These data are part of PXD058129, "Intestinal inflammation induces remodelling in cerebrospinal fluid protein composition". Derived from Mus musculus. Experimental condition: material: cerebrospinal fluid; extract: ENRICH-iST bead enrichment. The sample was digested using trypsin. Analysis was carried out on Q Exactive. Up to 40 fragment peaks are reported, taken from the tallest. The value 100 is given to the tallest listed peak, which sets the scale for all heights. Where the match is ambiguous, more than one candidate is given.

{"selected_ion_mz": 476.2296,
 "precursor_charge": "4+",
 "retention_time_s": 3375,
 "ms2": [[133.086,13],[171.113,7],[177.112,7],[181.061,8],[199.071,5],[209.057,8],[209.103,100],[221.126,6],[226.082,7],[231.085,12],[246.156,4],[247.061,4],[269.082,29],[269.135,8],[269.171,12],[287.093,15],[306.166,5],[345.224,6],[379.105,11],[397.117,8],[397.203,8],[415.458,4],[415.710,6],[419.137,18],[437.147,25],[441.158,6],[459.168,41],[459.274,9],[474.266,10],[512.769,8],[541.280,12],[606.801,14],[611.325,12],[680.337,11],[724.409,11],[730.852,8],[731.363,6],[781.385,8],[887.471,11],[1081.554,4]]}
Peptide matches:
1) ENPTTFMGHYLHEVAR	99%
Precursor error: +0.1 ppm
Backbone bonds with an ion: 13 of 15
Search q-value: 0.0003
Neutral mass: 1900.889 Da
Order not shown by the fragments: E1-N2, A15-R16
Explained peaks: {"226.082": "b2-H2O", "246.156": "y2", "306.166": "y5^2", "345.224": "y3", "415.458": "y14^4", "415.710": "y14^4 iso1", "474.266": "y4", "512.769": "y8^2", "541.280": "y9^2", "606.801": "y10^2", "611.325": "y5", "680.337": "y11^2", "724.409": "y6", "730.852": "y12^2", "781.385": "y13^2", "887.471": "y7", "1081.554": "y9"}